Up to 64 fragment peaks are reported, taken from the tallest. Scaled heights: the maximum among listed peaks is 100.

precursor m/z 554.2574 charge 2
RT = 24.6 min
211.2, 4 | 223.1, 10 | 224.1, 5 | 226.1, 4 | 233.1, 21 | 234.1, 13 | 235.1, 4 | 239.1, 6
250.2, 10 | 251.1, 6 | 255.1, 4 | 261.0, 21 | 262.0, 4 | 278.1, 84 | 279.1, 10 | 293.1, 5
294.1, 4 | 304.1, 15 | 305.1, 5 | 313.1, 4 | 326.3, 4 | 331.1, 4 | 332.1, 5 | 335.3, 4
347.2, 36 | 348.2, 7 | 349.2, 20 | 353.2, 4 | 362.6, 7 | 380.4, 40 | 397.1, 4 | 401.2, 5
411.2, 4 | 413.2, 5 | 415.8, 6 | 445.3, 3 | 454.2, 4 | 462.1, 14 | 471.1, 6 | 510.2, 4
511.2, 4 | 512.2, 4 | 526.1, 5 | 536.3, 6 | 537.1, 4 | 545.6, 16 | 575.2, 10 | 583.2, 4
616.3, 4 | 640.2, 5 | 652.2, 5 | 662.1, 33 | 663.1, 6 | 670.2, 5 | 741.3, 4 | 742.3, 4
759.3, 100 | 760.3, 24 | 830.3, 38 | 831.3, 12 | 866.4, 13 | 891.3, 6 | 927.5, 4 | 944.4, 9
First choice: YNAPSIDGDR
Assignment confidence: near certain, 99%
Modifications: none; Formula: C46H70N14O18; Monoisotopic mass: 1106.4993 Da; Precursor error: +0.9 ppm; Explained intensity: 62%; Cleavages seen: 7 of 9; Protein's organism: Bacillus subtilis; Observed mass: 1106.500 Da
Peaks accounted for: 347.2 (y3); 462.1 (y4); 575.2 (y5); 662.1 (y6); 759.3 (y7); 380.4 (y7²⁺); 830.3 (y8); 944.4 (y9); 278.1 (b2); 349.2 (b3); 741.3 (y7-H2O); 261.0 (b2-NH3); 331.1 (b3-H2O); 250.2 (a2); 663.1 (y6 isotope); 760.3 (y7 isotope); 831.3 (y8 isotope)

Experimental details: Sample species: Bacillus subtilis subsp. subtilis NCIB 3610 = ATCC 6051 = DSM 10. Experimental condition: strain: NCIB 3610; material: pellicle biofilm cells; time: 28 h. Enzyme: trypsin. Fragmentation method: HCD. MS2 resolution: low (0.5 m/z tolerance).